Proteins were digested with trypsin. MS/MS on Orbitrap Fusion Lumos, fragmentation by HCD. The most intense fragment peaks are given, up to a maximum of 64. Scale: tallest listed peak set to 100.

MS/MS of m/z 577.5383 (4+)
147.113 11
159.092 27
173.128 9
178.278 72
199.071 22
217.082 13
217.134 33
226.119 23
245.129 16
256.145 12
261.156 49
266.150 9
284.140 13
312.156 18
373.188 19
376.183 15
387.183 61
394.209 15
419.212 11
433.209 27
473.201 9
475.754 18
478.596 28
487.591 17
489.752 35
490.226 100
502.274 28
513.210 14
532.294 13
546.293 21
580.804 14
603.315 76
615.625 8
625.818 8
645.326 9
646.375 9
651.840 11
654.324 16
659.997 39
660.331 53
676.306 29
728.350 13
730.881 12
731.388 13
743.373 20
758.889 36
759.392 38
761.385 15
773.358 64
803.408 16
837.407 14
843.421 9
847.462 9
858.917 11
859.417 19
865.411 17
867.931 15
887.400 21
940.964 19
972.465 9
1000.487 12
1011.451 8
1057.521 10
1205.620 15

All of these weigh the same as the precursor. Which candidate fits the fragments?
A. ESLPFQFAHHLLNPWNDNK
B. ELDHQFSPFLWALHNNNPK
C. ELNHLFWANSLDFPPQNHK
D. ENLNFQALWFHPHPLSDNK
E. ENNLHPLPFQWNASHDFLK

ESLPFQFAHHLLNPWNDNK, candidate A.

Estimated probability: 0.99
Assignments:
  147.113 y1
  159.092 imm. W
  199.071 b2-18
  217.082 b2
  217.134 int PF-28
  245.129 int PF
  256.145 int PW-28
  261.156 y2
  284.140 int PW
  312.156 b3-18
  373.188 int PFQ
  376.183 y3
  387.183 y6^2
  473.201 y4-17
  490.226 y4
  513.210 int PWND
  625.818 y10^2
  645.326 b11-18^2
  659.997 y16^3
  660.331 y16^3 iso1
  676.306 y5
  728.350 int PFQFAH
  758.889 b13-18^2
  759.392 b13-18^2 iso1
  773.358 y6
  803.408 y13^2
  858.917 y14-17^2
  859.417 y14-17^2 iso1
  887.400 y7
  940.964 y15^2
  1000.487 y8
  1057.521 b9